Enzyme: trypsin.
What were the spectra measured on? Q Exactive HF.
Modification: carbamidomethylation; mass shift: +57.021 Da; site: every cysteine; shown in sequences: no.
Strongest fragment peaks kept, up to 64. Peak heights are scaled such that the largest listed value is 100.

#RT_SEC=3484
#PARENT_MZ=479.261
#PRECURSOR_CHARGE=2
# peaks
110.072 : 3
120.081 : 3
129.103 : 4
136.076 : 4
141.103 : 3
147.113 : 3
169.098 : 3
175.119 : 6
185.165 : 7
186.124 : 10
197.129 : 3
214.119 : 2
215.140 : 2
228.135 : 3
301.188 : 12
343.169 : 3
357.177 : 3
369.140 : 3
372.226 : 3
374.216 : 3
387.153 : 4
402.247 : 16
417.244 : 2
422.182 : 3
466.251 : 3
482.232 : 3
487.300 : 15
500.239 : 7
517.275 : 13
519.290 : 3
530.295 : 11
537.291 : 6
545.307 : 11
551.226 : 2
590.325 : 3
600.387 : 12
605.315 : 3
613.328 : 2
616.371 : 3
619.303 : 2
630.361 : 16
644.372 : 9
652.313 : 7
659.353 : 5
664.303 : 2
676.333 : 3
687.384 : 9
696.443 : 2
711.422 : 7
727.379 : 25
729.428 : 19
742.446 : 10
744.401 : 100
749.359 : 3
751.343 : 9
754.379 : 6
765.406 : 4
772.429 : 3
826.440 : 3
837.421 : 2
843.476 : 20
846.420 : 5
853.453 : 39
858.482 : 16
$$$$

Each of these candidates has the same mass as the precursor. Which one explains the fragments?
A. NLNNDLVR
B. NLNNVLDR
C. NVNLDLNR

C

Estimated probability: 0.99
Peaks accounted for:
y1 175.119
a2 186.124
b2 214.119
int. NL 228.135
y3 402.247
y4 517.275
y5-NH3 613.328
y5 630.361
y6-NH3 727.379
y6 744.401
y7-NH3 826.440
y7 843.476